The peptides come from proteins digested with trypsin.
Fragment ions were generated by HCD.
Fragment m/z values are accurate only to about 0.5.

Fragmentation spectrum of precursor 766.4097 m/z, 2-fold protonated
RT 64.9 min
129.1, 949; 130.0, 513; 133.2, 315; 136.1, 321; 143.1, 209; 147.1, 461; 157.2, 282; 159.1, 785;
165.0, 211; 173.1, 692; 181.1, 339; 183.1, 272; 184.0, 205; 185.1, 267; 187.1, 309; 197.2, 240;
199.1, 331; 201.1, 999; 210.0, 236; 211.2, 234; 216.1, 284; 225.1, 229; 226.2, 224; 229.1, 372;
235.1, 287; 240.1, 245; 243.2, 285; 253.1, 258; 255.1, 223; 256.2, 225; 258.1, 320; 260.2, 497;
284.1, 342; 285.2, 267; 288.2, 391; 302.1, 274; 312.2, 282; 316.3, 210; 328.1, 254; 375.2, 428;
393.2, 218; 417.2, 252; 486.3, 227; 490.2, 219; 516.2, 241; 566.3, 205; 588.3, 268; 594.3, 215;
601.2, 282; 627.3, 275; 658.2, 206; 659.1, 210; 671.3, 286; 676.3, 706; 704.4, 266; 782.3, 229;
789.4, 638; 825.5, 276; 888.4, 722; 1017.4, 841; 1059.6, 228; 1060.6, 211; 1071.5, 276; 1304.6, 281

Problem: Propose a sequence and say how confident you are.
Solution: SISNAFSHIDISLK
Estimated confidence: very strong, 99%

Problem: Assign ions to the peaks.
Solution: 129.1: y(1)-H2O, 147.1: y(1), 173.1: a(2), 183.1: b(2)-H2O, 201.1: b(2), 243.2: y(2)-NH3, 260.2: y(2) or a(3), 288.2: b(3), 671.3: y(6)-NH3, 825.5: y(7), 1059.6: y(9)

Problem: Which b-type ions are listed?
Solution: b2 and b3.

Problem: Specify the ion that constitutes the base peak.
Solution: mz=201.1; ion=b(2); description=the first 2 residues (SI), charge 1+

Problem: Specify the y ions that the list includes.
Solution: y1, y7 and y9.